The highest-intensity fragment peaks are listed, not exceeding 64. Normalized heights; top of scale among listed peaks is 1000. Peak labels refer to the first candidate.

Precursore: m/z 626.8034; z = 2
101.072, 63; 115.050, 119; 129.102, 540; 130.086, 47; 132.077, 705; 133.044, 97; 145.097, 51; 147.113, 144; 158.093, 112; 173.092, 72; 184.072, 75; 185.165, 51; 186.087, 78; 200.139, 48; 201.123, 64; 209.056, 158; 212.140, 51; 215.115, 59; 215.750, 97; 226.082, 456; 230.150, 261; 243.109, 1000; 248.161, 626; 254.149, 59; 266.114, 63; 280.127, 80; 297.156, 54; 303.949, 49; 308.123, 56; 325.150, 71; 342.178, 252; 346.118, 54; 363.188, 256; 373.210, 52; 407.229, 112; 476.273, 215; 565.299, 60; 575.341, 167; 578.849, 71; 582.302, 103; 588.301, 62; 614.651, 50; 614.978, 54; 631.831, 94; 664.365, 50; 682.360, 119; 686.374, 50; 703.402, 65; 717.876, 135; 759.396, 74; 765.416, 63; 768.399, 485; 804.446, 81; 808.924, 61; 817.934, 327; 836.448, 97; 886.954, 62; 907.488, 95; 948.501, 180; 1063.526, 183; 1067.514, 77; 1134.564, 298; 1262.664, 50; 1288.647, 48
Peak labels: y1-H2O 129.102, y1-NH3 130.086, imm. C(cam) 133.044, y1 147.113, a2 158.093, b2 186.087, b3 346.118, y3 407.229, y5 565.299, y6 664.365, y7 765.416, y8 836.448, y9 907.488, y10 1067.514
Top hit: NAC[Carbamidomethyl]AATVGTPYK
ID confidence: 0.90
Modifications: carbamidomethylation on C3
Theoretical neutral mass: 1251.5918 Da
Precursor error: +0.4 ppm
Share of listed intensity explained: 17%
Protein match: Golgin subfamily A member 4 (Golga4, Q91VW5)
Location: 2156-2167
Neutral mass: 1251.592 Da
Order not shown by the fragments: N1-A2, G8-T9, P10-Y11
Another precursor seems to contribute: NQVTATKADGSTQVIDTK [z=3] - b2 243.109, y2 248.161, b3 342.178, y3 363.188, y4 476.273, y5 575.341, y6 703.402, y7 804.446, y9 948.501, y10 1063.526, y11 1134.564, y12 1262.664

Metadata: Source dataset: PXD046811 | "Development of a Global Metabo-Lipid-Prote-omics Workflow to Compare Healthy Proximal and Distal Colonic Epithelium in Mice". Species sampled: Mus musculus. Protease used: trypsin. Run on Q Exactive HF-X, fragmented with HCD.